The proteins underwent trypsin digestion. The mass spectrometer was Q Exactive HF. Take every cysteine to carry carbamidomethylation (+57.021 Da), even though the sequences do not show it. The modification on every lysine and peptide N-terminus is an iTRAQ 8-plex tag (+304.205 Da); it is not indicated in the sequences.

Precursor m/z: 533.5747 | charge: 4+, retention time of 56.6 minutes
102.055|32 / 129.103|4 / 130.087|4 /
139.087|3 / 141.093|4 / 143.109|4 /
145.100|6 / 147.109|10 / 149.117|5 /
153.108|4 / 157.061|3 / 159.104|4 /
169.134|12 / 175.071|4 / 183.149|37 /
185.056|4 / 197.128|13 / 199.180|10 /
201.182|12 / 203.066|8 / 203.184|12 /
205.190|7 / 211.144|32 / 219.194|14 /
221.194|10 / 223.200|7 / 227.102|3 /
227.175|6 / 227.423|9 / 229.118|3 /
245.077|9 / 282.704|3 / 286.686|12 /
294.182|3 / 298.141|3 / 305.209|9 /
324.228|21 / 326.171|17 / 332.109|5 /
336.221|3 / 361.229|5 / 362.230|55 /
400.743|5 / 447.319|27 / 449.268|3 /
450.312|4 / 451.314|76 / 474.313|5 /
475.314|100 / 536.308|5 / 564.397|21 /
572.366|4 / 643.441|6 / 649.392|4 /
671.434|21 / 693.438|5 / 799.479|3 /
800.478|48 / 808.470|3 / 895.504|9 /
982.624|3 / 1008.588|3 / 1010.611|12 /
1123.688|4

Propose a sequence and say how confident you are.
GLPVEPILLSDELK
Estimated probability: 99%

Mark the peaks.
y1 451.314; y2 564.397; y2²⁺ 282.704; y3 693.438; y4 808.470; y5 895.504; y6 1008.588; b1 362.230; b2 475.314; b3 572.366; b4 671.434; b5 800.478; b7 1010.611; b8 1123.688; a2 447.319; a4 643.441; internal PV-CO 169.134; internal SD-CO 175.071; internal LP-CO 183.149; internal SD-H2O 185.056; internal PV 197.128; internal IL-CO 199.180; internal SD 203.066; internal LP 211.144; internal EP 227.102; internal IL 227.175; internal VE 229.118; internal DE 245.077; internal PIL 324.228; internal PVE 326.171; internal SDE 332.109; Imm-E 102.055; tag ion 305.209

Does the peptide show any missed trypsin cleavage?
Count: 0.